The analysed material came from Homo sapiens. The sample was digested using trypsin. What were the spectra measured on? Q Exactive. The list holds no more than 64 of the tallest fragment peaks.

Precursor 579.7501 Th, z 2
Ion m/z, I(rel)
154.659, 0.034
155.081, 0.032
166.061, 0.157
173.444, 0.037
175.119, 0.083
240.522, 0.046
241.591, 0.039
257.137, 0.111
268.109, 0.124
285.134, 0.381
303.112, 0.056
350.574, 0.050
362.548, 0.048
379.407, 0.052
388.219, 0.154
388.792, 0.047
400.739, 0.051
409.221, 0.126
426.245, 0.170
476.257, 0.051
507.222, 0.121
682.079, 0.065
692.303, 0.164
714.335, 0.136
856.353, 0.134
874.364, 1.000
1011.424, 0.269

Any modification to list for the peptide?
Yes, report carbamidomethylation on C3 and carbamidomethylation on C5.

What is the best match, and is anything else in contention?
FHC[+57.0215]QC[+57.0215]PPGR
Probability: 99%

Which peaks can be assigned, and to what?
155.08 int(PG)
175.12 y1
257.14 a2
285.13 b2
409.22 y4-NH3
426.25 y4
714.34 y6
874.36 y7
1011.42 y8

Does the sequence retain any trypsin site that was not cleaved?
No site was missed.

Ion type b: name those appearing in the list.
b2.

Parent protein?
Agrin (AGRN, O00468), residues 1572 to 1580.